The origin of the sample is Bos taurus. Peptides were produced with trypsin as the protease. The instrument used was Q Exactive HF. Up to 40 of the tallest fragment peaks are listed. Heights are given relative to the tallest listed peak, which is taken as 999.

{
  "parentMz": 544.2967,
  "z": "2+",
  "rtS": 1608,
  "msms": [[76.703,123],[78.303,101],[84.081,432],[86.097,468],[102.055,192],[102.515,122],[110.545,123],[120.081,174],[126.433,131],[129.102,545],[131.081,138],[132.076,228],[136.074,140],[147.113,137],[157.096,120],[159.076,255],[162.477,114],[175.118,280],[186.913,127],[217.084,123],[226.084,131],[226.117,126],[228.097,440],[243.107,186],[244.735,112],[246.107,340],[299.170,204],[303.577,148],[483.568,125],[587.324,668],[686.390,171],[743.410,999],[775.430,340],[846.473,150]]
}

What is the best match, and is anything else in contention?
TGSVGVGNLQR (99%)

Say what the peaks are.
86.097 -> immonium L/I | 129.102 -> internal VG-CO | 131.081 -> a2 | 157.096 -> internal VG | 159.076 -> b2 | 175.118 -> y1 | 228.097 -> b3-H2O | 246.107 -> b3 | 587.324 -> y5 | 686.390 -> y6 | 743.410 -> y7

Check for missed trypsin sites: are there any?
Zero.

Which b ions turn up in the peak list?
b2 and b3.